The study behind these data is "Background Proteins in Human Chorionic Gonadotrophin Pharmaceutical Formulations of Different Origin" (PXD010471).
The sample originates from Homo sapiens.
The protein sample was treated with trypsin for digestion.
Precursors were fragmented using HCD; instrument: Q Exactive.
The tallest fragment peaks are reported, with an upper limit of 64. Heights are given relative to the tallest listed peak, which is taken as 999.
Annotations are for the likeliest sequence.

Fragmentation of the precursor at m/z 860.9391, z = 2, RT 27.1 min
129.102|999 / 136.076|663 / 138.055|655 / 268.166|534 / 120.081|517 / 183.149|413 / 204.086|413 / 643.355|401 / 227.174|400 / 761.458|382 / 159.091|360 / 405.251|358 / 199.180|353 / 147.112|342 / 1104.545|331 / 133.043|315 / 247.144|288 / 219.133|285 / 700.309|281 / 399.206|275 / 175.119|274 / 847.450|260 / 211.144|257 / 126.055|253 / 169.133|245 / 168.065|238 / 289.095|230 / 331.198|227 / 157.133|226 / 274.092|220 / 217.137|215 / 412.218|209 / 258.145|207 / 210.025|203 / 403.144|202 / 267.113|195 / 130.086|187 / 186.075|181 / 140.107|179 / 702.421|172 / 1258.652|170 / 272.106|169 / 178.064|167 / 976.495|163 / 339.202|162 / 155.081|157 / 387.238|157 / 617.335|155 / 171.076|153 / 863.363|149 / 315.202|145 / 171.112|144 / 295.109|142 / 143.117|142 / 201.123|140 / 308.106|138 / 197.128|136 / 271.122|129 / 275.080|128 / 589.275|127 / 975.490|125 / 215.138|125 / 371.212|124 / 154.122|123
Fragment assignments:
* 133.043 = imm C(cam)
* 136.076 = imm Y
* 201.123 = y2-H2O
* 219.133 = y2
* 387.238 = b3-H2O
* 405.251 = b3
* 617.335 = y6
* 702.421 = b6
* 976.495 = b8
* 1104.545 = b9
Sequence: KIYPTVNC[Carbamidomethyl]QPLGMIS (0.80)
Neutral mass: 1719.864 Da